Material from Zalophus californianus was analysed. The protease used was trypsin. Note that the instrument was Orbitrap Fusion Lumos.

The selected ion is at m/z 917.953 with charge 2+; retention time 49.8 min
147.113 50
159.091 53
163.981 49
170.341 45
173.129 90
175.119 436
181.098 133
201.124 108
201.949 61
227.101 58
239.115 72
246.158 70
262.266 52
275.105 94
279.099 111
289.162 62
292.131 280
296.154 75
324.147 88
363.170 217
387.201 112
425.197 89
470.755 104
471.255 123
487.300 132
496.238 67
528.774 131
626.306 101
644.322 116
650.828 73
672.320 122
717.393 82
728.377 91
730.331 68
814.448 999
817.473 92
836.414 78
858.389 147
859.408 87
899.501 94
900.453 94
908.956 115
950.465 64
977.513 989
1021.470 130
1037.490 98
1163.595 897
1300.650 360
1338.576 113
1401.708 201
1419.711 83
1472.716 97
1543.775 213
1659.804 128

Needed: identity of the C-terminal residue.
Arginine (R).

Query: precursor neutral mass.
1833.891 Da. Working: subtract the proton mass 1.00728 from the m/z, then multiply by 2.

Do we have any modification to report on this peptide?
None to report.

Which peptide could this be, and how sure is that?
YQAATHWYPTELQAR
Match confidence: high

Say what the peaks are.
imm W at 159.09 | y1 at 175.12 | internal TH at 239.12 | y2 at 246.16 | b2-NH3 at 275.11 | b2 at 292.13 | internal HW-CO at 296.15 | internal HW at 324.15 | b3 at 363.17 | internal THW at 425.20 | y4 at 487.30 | a6 at 644.32 | y10(2+) at 650.83 | b6 at 672.32 | y6 at 717.39 | y7 at 814.45 | y14(2+) at 836.41 | b7 at 858.39 | parent-H2O(2+) at 908.96 | y8 at 977.51 | b8 at 1021.47 | y9 at 1163.60 | y10 at 1300.65 | y11 at 1401.71 | y12 at 1472.72 | y13 at 1543.78

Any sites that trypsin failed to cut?
None.

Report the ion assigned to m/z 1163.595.
What appears at m/z 1163.595 is y9, namely the last 9 residues (WYPTELQAR), charge 1+.

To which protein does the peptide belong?
glutathione transferase (LOC113913183, A0A6J2BPV8), residues 78 to 92.

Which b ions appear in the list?
b2, b3, b6, b7 and b8.